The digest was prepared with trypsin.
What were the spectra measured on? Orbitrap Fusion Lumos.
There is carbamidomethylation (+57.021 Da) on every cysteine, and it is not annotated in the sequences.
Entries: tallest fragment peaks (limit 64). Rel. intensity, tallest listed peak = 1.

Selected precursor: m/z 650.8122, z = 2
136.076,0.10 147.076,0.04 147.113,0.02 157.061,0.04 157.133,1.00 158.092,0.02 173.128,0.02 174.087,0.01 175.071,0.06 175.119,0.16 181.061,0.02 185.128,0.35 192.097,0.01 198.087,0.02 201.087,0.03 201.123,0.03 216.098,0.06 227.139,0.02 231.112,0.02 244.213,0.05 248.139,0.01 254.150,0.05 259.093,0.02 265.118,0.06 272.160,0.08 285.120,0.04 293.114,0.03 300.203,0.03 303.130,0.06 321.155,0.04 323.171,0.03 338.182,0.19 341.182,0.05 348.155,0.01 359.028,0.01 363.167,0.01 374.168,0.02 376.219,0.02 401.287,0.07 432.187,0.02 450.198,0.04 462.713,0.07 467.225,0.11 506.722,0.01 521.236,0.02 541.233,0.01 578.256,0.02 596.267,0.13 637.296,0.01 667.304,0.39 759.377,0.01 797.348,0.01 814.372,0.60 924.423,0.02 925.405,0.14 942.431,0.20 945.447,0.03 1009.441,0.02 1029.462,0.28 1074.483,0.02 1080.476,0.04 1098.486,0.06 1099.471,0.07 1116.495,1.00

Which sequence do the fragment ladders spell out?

The precursor sits at m/z 650.8122 with charge 2+, so the neutral mass is 1299.610 Da.

y ladder from the C-terminus, baseline water + proton = 19.018:
y1 175.119: +156.101 = R
y2 338.182: +163.063 = Y
y3 467.225: +129.043 = E
y4 596.267: +129.042 = E
y5 667.304: +71.037 = A
y6 814.372: +147.068 = F
y7 942.431: +128.059 = Q
y8 1029.462: +87.031 = S
y9 1116.495: +87.033 = S
Remainder from the last y ion to MH+: 184.12 = tentatively A + L/I, order unknown

b ladder as read from the N-terminus, with a proton (1.007) as the base:
b2 185.128: +184.121 = tentatively A + L/I, order unknown
b3 272.160: +87.032 = S

Together the steps give <gap 184.121>SSQFAEEYR, with each open stretch written as its mass.

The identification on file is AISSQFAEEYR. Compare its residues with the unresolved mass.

184.121: AI, 184.121 by calculation
Whole peptide: calculated 1299.610 Da, measured 1299.610.

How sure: very high
Annotation: 175.12 -> y(1), 338.18 -> y(2), 467.23 -> y(3), 596.27 -> y(4), 667.30 -> y(5), 814.37 -> y(6), 942.43 -> y(7), 1029.46 -> y(8), 1116.50 -> y(9), 185.13 -> b(2), 272.16 -> b(3), 158.09 -> y(1)-NH3, 321.16 -> y(2)-NH3, 450.20 -> y(3)-NH3, 578.26 -> y(4)-H2O, 797.35 -> y(6)-NH3, 924.42 -> y(7)-H2O, 925.41 -> y(7)-NH3, 462.71 -> y(7)-H2O²⁺, 506.72 -> y(8)-NH3²⁺, 1098.49 -> y(9)-H2O, 1099.47 -> y(9)-NH3, 254.15 -> b(3)-H2O, 341.18 -> b(4)-H2O, 157.13 -> a(2), 147.08 -> internal SS-CO, 157.06 -> internal SS-H2O, 173.13 -> internal IS-CO, 175.07 -> internal SS, 198.09 -> internal SQ-H2O, 201.09 -> internal AE, 201.12 -> internal IS, 216.10 -> internal SQ, 259.09 -> internal EE, 265.12 -> internal EY-CO, 285.12 -> internal SSQ-H2O, 293.11 -> internal EY, 303.13 -> internal SSQ, 348.16 -> internal FAE, 363.17 -> internal SQF, 136.08 -> imm. Y